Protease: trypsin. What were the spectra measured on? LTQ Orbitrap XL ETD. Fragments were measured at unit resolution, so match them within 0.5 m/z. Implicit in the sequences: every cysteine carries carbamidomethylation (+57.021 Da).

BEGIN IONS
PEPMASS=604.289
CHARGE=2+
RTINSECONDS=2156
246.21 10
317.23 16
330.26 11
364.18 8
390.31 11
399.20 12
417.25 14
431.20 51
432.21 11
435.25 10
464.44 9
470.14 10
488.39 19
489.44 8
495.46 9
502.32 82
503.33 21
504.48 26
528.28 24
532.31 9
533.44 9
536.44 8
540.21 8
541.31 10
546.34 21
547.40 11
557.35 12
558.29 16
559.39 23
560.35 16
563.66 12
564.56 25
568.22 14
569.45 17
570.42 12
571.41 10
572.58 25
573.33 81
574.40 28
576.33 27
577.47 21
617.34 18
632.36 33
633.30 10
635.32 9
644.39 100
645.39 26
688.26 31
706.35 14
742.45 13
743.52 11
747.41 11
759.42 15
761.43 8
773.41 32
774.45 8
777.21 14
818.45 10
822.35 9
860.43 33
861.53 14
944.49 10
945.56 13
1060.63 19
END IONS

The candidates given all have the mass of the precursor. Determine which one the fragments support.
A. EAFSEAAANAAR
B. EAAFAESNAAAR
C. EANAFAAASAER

A, i.e. EAFSEAAANAAR.

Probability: 99%
Explained peaks: 246.21 = y_2, 317.23 = y_3, 431.20 = y_4, 502.32 = y_5, 573.33 = y_6, 644.39 = y_7, 773.41 = y_8, 860.43 = y_9, 504.48 = y_10++, 435.25 = b_4, 635.32 = b_6, 706.35 = b_7, 330.26 = b_3-H2O, 417.25 = b_4-H2O, 546.34 = b_5-H2O, 617.34 = b_6-H2O, 688.26 = b_7-H2O, 759.42 = b_8-H2O, 944.49 = b_10-H2O, 432.21 = y_4 isotope, 503.33 = y_5 isotope, 574.40 = y_6 isotope, 645.39 = y_7 isotope, 774.45 = y_8 isotope, 861.53 = y_9 isotope